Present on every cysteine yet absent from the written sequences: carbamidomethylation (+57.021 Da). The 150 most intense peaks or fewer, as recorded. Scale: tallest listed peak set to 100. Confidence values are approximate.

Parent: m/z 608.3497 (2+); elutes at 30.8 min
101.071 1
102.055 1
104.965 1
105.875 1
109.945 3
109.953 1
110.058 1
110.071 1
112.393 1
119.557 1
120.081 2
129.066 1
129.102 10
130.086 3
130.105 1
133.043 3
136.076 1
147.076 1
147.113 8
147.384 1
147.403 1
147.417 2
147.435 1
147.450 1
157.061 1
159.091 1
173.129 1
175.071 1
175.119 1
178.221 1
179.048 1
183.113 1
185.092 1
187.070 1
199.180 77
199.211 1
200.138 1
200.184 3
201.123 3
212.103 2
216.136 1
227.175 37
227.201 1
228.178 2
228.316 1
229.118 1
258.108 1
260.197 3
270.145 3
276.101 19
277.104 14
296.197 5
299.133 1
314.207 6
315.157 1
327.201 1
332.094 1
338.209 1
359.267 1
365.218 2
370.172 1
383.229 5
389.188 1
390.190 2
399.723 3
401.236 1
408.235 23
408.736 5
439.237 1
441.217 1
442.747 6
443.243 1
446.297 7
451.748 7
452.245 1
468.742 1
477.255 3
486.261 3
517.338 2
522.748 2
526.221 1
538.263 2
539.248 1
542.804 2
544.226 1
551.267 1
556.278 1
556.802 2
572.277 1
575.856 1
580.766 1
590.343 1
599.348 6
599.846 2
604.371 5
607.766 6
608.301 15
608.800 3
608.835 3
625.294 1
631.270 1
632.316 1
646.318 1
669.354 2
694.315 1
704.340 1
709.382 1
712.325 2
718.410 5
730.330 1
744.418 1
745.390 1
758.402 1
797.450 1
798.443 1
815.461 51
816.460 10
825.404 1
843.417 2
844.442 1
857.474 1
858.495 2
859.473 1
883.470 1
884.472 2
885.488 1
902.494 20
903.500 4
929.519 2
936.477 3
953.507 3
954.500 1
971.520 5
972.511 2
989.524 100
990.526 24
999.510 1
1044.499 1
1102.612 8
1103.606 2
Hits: {"LLSSPNSASVLK": 0.99}
Chemical formula: C53H94N14O18; Calculated monoisotopic mass: 1214.6871 Da; Precursor error: -1.8 ppm; Intensity explained: 75%; Bond coverage: 11 of 11; Stretches of unproven order: none
Matched peaks: 989.52 (y10), 199.18 (a2), 815.46 (y8), 227.18 (b2), 990.53 (y10+i), 408.24 (y8^2), 902.49 (y9), 816.46 (y8+i), 129.10 (y1-H2O), 147.11 (y1), 1102.61 (y11), 446.30 (y4), 451.75 (y9^2), 599.35 (prec-H2O^2), 442.75 (y9-H2O^2), 314.21 (b3), 296.20 (b3-H2O), 718.41 (y7), 971.52 (y10-H2O), 604.37 (y6), 383.23 (b4-H2O), 408.74 (y8^2+i), 903.50 (y9+i), 260.20 (y2), 200.18 (a2+i), 130.09 (y1-NH3), 486.26 (y10-H2O^2), 201.12 (LS internal), 399.72 (y8-NH3^2), 228.18 (b2+i), 517.34 (y5), 599.85 (prec-H2O^2+i), 1103.61 (y11+i), 542.80 (y11-H2O^2), 212.10 (PN internal), 972.51 (y10-H2O+i), 157.06 (SS-H2O internal), 173.13 (LS-CO internal), 556.28 (PNSASV internal), 797.45 (y8-H2O), 175.07 (SS internal), 359.27 (y3), 370.17 (PNSA internal), 299.13 (SPN internal), 147.08 (SS-CO internal), 183.11 (LS-H2O internal), 401.24 (b4), 798.44 (y8-NH3), 185.09 (SP internal), 452.25 (y9^2+i), 443.24 (y9-H2O^2+i), 130.11 (y1-H2O+i)

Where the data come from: Experimental condition: run type: standard; material: synthetic tryptic peptide pool. Note that the data were acquired on Orbitrap Fusion ETD with HCD fragmentation. These are synthetic peptides, not a digest.